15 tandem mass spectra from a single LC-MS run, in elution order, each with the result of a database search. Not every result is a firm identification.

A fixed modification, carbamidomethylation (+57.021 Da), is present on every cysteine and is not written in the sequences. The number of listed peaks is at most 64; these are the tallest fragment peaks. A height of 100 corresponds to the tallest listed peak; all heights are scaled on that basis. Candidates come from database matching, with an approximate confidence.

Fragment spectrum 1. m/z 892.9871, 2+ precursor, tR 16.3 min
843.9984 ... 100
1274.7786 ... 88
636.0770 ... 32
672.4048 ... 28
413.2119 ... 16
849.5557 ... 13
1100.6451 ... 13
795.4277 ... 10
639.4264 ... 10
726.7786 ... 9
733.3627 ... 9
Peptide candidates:
1. TNKS[Phospho]PEAKPLPGKLPK [highly likely, 90%]
Calculated mass: 1783.9597 Da; Precursor mass error: -0.0 ppm; Residues the ladder does not order: T1-S4, P5-K8, P9-L10, P11-K16
Explained peaks:
413.2119  b(4)-H3PO4
639.4264  y(6)
672.4048  y(13)-H3PO4²⁺
843.9984  precursor-H3PO4²⁺
849.5557  y(8)
1274.7786  y(12)

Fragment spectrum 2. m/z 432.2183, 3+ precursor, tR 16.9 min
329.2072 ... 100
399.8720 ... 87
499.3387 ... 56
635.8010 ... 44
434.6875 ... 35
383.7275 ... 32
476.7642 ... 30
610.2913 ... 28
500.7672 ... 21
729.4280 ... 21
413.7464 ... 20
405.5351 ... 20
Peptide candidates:
1. T[Phospho]LSSPTEPVKR [about even, 50%]
2. TLSS[Phospho]PTEPVKR [less likely, 25%]
3. TLS[Phospho]SPTEPVKR [less likely, 10%]
Localization is not certain.
Explained peaks under the best match:
413.7464  y(7)²⁺
499.3387  y(4)
500.7672  y(9)²⁺
729.4280  y(6)

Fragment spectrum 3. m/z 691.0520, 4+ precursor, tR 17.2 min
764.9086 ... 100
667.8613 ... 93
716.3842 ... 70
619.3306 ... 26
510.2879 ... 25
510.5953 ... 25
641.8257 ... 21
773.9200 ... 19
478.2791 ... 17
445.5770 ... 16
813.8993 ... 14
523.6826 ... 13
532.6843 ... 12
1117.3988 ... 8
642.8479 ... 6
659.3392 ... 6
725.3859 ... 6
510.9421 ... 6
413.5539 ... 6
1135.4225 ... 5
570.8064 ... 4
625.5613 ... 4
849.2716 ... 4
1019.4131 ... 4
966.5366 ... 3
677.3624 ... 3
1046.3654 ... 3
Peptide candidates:
1. S[Phospho]HSGTSPDNTAPPPPPPRPQPSHS[Phospho]R [less likely, 25%]
2. S[Phospho]HSGTSPDNTAPPPPPPRPQPS[Phospho]HSR [less likely, 25%]
3. SHSGTS[Phospho]PDNTAPPPPPPRPQPSHS[Phospho]R [less likely, 15%]
4. SHSGTS[Phospho]PDNTAPPPPPPRPQPS[Phospho]HSR [less likely, 10%]
Localization is not certain.
Explained peaks under the best match:
523.6826  b(10)-H2O²⁺
532.6843  b(10)²⁺
570.8064  y(10)-H3PO4²⁺
619.3306  y(11)-H3PO4²⁺
667.8613  y(12)-H3PO4²⁺
716.3842  y(13)-H3PO4²⁺
764.9086  y(14)-H3PO4²⁺
813.8993  y(14)²⁺
849.2716  b(8)
1046.3654  b(10)-H2O
1117.3988  b(11)-H2O
1135.4225  b(11)

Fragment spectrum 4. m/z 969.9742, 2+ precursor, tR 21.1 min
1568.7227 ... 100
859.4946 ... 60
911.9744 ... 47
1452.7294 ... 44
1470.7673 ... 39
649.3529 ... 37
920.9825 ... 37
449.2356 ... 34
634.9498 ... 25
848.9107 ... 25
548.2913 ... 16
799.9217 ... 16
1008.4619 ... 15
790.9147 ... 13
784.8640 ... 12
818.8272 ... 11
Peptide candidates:
1. LEKPETQSS[Phospho]PITVQSSK [more likely than not, 65%]
2. LEKPETQS[Phospho]SPITVQSSK [less likely, 15%]
3. LEKPET[Phospho]QSSPITVQSSK [less likely, 5%]
Localization is not certain.
Explained peaks under the best match:
449.2356  y(4)
649.3529  y(6)
784.8640  y(14)²⁺
799.9217  y(15)-H3PO4²⁺
848.9107  y(15)²⁺
859.4946  y(8)
920.9825  precursor-H3PO4²⁺
1568.7227  y(14)

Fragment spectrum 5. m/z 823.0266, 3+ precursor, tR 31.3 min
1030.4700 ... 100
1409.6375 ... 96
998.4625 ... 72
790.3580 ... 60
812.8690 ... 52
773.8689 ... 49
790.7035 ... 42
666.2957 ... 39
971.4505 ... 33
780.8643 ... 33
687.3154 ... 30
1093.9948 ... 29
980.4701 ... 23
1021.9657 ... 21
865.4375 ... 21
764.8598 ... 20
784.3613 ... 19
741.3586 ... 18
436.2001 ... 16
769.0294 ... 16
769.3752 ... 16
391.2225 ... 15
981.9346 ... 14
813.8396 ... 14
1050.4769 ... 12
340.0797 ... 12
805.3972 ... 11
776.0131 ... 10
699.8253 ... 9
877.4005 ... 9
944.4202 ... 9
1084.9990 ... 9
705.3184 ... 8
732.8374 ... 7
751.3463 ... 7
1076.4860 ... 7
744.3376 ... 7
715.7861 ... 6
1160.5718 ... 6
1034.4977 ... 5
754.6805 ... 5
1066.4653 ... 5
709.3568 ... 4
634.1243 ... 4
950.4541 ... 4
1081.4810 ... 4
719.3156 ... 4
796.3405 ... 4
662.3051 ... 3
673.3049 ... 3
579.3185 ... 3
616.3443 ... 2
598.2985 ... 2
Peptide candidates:
1. S[Phospho]ISGTSTSEKPNSMDTANTSPFK [highly likely, 85%]
2. SIS[Phospho]GTSTSEKPNSMDTANTSPFK [less likely, 5%]
Localization is not certain.
Calculated mass: 2466.0622 Da; Precursor mass error: -1.7 ppm; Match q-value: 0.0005; Residues the ladder does not order: S1-I2, S6-T7, S8-E9, P11-M14, T16-N18, T19-K23
Explained peaks under the best match:
579.3185  y(5)
705.3184  y(13)²⁺
769.3752  y(14)²⁺
790.3580  precursor-H3PO4³⁺
865.4375  y(8)
877.4005  y(16)²⁺
971.4505  y(18)²⁺
980.4701  y(9)
1021.9657  y(19)²⁺
1050.4769  y(20)²⁺
1084.9990  y(21)-H2O²⁺
1093.9948  y(21)²⁺
1409.6375  y(13)

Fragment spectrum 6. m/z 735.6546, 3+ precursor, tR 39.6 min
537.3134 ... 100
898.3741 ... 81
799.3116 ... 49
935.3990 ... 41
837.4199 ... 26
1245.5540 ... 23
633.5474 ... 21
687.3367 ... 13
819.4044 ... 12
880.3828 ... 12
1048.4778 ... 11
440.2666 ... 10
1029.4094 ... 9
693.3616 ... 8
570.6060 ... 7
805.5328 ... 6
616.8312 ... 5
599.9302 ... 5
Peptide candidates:
1. APEEGDAEVMQLGSSS[Phospho]PPPAR [more likely than not, 70%]
2. APEEGDAEVMQLGSS[Phospho]SPPPAR [less likely, 15%]
Localization is not certain.
Explained peaks under the best match:
440.2666  y(4)
537.3134  y(5)
693.3616  y(7)-H3PO4
799.3116  b(8)
837.4199  y(9)-H3PO4
880.3828  b(9)-H2O
898.3741  b(9)
935.3990  y(9)
1029.4094  b(10)
1048.4778  y(10)

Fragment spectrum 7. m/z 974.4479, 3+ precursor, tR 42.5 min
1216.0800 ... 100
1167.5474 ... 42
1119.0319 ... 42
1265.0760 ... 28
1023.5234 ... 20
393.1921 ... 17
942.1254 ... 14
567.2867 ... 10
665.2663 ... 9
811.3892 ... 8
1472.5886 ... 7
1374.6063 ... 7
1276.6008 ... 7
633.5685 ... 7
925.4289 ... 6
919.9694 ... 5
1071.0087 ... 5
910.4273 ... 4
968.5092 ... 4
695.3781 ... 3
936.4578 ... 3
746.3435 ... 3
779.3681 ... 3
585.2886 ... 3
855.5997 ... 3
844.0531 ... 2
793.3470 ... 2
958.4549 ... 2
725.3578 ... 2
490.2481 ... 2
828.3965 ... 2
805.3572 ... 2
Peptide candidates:
1. TPGHPPPPEIPSELGACDFEKPES[Phospho]PR [highly likely, 90%]
Calculated mass: 2920.3103 Da; Precursor mass error: +4.0 ppm; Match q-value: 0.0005; Residues the ladder does not order: T1-H4, P6-E9, P11-L14, G15-E20, P22-R26
Explained peaks:
393.1921  b(4)
490.2481  b(5)
567.2867  y(5)-H3PO4
665.2663  y(5)
695.3781  y(6)-H3PO4
725.3578  b(14)²⁺
793.3470  y(6)
910.4273  b(9)
1023.5234  b(10)
1119.0319  y(20)-H3PO4²⁺
1167.5474  y(21)-H3PO4²⁺
1216.0800  y(22)-H3PO4²⁺
1265.0760  y(22)²⁺
1276.6008  b(24)-H3PO4²⁺
1374.6063  y(12)-H3PO4
1472.5886  y(12)

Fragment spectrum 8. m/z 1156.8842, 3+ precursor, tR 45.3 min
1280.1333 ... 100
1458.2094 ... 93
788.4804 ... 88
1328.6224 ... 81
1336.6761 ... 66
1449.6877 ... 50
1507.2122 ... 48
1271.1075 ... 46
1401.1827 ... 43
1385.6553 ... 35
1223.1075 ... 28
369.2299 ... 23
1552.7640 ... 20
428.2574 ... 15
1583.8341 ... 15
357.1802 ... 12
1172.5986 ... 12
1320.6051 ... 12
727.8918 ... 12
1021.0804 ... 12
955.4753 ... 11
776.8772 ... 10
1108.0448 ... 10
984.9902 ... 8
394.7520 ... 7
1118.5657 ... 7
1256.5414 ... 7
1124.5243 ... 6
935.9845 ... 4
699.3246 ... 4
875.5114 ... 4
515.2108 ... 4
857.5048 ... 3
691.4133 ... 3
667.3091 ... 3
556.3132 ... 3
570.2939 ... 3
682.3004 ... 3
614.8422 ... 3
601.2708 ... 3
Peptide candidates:
1. IADGVNEINTENMVSSIEPEKQDS[Phospho]PPPKPPR [almost certain, 99%]
Calculated mass: 3467.6280 Da; Precursor mass error: +0.8 ppm; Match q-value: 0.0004; Residues the ladder does not order: I1-G4, I8-V14, S15-E18, P19-D23, P26-K28, P29-R31
Explained peaks:
357.1802  b(4)
369.2299  y(3)
570.2939  b(6)
614.8422  y(11)-H3PO4²⁺
682.3004  b(7)-NH3
691.4133  y(6)
699.3246  b(7)
727.8918  y(13)-H3PO4²⁺
776.8772  y(13)²⁺
788.4804  y(7)
857.5048  y(8)-H3PO4
935.9845  y(17)-H3PO4²⁺
955.4753  y(8)
984.9902  y(17)²⁺
1108.0448  y(20)-H3PO4²⁺
1172.5986  y(21)-H3PO4²⁺
1223.1075  y(22)-H3PO4²⁺
1280.1333  y(23)-H3PO4²⁺
1320.6051  y(23)-NH3²⁺
1336.6761  y(24)-H3PO4²⁺
1385.6553  y(24)²⁺
1401.1827  y(25)-H3PO4²⁺
1458.2094  y(26)-H3PO4²⁺
1507.2122  y(26)²⁺
1552.7640  y(13)
1583.8341  y(14)-H3PO4

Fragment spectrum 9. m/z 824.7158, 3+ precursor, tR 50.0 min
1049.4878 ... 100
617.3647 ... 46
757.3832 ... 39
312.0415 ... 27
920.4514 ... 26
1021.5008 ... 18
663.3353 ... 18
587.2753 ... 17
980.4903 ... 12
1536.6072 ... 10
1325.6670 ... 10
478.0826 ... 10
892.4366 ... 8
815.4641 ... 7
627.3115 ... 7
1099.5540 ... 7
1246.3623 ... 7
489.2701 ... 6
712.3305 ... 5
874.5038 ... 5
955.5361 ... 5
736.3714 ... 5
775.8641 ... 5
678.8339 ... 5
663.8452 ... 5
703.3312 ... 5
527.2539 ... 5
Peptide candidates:
1. RSDLDLGYEPEGSAS[Phospho]PTPPYLK [more likely than not, 80%]
2. RSDLDLGYEPEGS[Phospho]ASPTPPYLK [less likely, 5%]
Localization is not certain.
Explained peaks under the best match:
527.2539  y(9)²⁺
587.2753  b(5)
617.3647  y(5)
663.3353  y(13)-H3PO4²⁺
712.3305  y(13)²⁺
757.3832  b(7)
815.4641  y(7)
920.4514  b(8)
1049.4878  b(9)
1325.6670  y(13)-H3PO4

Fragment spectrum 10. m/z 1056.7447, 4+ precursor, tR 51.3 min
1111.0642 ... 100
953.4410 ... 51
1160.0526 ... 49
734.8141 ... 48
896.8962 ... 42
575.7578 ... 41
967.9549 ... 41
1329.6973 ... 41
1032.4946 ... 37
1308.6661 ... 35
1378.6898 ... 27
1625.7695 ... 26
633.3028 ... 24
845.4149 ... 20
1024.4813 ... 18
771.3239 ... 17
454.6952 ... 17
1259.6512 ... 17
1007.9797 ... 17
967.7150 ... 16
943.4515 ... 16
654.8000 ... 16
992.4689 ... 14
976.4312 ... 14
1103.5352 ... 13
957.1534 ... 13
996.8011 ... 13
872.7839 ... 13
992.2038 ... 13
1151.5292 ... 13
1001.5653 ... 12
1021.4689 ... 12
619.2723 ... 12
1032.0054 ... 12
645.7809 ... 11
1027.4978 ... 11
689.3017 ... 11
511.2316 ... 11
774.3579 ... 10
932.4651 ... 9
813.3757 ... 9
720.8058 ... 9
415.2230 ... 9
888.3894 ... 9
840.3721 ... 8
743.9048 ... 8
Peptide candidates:
1. DREGPTDHLESACPLNLPLQNNHTAADMYLS[Phospho]PVRSPK [about even, 40%]
2. DREGPTDHLESACPLNLPLQNNHTAADMYLSPVRS[Phospho]PK [about even, 40%]
3. DREGPTDHLESACPLNLPLQNNHTAADMY[Phospho]LSPVRSPK [less likely, 10%]
Localization is not certain.
Explained peaks under the best match:
454.6952  b(8)²⁺
511.2316  b(9)²⁺
575.7578  b(10)²⁺
619.2723  b(11)²⁺
645.7809  b(12)-H2O²⁺
654.8000  b(12)²⁺
734.8141  b(13)²⁺
771.3239  b(7)
888.3894  b(16)-NH3²⁺
896.8962  b(16)²⁺
953.4410  b(17)²⁺
1021.4689  b(9)
1111.0642  y(20)-H3PO4²⁺
1151.5292  y(20)-NH3²⁺
1160.0526  y(20)²⁺
1329.6973  y(24)-H3PO4²⁺
1378.6898  y(24)²⁺

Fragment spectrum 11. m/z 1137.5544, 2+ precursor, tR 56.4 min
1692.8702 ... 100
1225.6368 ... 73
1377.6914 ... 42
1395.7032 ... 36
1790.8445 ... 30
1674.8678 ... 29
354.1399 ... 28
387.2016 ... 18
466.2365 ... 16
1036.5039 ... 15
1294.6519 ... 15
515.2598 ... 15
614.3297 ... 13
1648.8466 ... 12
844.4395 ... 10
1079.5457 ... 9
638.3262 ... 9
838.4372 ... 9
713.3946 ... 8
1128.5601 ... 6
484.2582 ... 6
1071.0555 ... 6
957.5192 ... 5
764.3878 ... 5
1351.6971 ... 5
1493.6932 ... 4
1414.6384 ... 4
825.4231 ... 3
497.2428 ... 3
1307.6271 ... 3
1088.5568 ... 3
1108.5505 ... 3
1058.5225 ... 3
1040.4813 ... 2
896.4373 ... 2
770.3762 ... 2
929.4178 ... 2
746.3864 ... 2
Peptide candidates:
1. QQNLPTVTS[Phospho]PGNLMVVQPDR [almost certain, 98%]
Calculated mass: 2273.0875 Da; Precursor mass error: +3.0 ppm; Residues the ladder does not order: Q1-L4, P5-V7, T8-S9, P10-N12, P18-R20
Explained peaks:
354.1399  b(3)-NH3
387.2016  y(3)
466.2365  b(4)-H2O
484.2582  b(4)
497.2428  y(4)-H2O
515.2598  y(4)
614.3297  y(5)
713.3946  y(6)
764.3878  b(7)-NH3
844.4395  y(7)
957.5192  y(8)
1088.5568  precursor-H3PO4²⁺
1128.5601  precursor-H2O²⁺
1225.6368  y(11)
1294.6519  y(12)-H3PO4
1395.7032  y(13)-H3PO4
1493.6932  y(13)
1692.8702  y(16)-H3PO4
1790.8445  y(16)

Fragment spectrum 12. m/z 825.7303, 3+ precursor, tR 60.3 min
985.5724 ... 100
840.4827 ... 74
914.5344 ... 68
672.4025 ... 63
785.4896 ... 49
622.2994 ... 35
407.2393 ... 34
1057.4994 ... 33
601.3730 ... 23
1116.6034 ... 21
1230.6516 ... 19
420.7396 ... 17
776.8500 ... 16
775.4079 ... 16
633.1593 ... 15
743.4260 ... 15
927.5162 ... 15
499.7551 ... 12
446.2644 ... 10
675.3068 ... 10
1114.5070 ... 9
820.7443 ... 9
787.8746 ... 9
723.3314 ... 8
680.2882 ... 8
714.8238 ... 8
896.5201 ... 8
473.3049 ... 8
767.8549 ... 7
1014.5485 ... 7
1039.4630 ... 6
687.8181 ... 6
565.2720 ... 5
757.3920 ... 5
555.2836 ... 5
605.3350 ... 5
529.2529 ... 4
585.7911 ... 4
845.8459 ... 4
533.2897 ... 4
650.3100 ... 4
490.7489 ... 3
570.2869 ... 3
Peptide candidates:
1. VHGLPTTS[Phospho]PSGMNMAELAQQVVK [more likely than not, 70%]
2. VHGLPTT[Phospho]SPSGMNMAELAQQVVK [less likely, 20%]
Localization is not certain.
Explained peaks under the best match:
407.2393  b(4)
473.3049  y(4)
601.3730  y(5)
605.3350  b(6)
672.4025  y(6)
680.2882  b(13)²⁺
775.4079  b(8)-H3PO4
785.4896  y(7)
845.8459  b(16)²⁺
896.5201  y(8)-H2O
914.5344  y(8)
985.5724  y(9)
1039.4630  b(10)-H2O
1114.5070  b(11)
1116.6034  y(10)
1230.6516  y(11)

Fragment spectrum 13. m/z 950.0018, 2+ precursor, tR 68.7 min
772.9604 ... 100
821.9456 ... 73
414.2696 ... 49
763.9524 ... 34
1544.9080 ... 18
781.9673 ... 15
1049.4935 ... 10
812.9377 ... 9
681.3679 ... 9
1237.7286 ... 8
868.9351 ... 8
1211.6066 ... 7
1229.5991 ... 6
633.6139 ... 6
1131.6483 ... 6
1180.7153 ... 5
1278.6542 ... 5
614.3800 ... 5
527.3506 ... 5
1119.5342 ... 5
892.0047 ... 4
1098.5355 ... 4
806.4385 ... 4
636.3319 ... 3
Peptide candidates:
1. QQPPLGPSSS[Phospho]LLSLPGLK [about even, 40%]
2. QQPPLGPSS[Phospho]SLLSLPGLK [less likely, 25%]
3. QQPPLGPS[Phospho]SSLLSLPGLK [less likely, 20%]
Localization is not certain.
Explained peaks under the best match:
414.2696  y(4)
527.3506  y(5)
614.3800  y(6)
772.9604  y(16)-H3PO4²⁺
812.9377  y(16)-H2O²⁺
821.9456  y(16)²⁺
1237.7286  y(13)-H3PO4
1278.6542  y(12)
1544.9080  y(16)-H3PO4

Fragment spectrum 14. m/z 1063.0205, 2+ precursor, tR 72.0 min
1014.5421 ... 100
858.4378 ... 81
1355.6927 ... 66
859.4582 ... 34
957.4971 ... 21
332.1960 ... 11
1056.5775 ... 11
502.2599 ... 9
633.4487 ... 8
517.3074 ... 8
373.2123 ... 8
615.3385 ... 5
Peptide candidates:
1. AFLASLS[Phospho]PAMVVPEDQLTR [more likely than not, 75%]
2. AFLAS[Phospho]LSPAMVVPEDQLTR [less likely, 15%]
Localization is not certain.
Explained peaks under the best match:
332.1960  b(3)
517.3074  y(4)
957.4971  y(8)
1355.6927  y(12)

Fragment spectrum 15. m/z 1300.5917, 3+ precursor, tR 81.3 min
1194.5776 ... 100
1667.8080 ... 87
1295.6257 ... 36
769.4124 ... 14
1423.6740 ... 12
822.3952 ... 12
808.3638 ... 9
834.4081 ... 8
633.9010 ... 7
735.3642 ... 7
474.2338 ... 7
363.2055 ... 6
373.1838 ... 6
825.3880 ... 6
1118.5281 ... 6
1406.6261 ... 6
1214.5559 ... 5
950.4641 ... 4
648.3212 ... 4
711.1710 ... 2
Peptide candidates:
1. GQYYGGS[Phospho]LPNVNQIGSGTMDLPFQTPFQSSGLDTSR [about even, 55%]
2. GQYYGGSLPNVNQIGS[Phospho]GTMDLPFQTPFQSSGLDTSR [less likely, 20%]
3. GQYYGGSLPNVNQIGSGT[Phospho]MDLPFQTPFQSSGLDTSR [less likely, 10%]
Localization is not certain.
Explained peaks under the best match:
474.2338  int. PFQT
735.3642  y(7)
808.3638  b(8)-H3PO4
822.3952  y(8)
834.4081  y(15)²⁺
950.4641  y(9)
1118.5281  b(11)-H3PO4
1194.5776  y(11)
1295.6257  y(12)
1423.6740  y(13)
1667.8080  y(15)

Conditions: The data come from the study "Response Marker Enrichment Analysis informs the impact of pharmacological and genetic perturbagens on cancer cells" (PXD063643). organism=Homo sapiens. Sample conditions: strain: MV4-11; material: acute myeloid leukaemia cell line cells; health: acute myeloid leukaemia; extract: phosphopeptide enrichment (TiO2). Digest: trypsin. Mass spectrometer used: Q Exactive.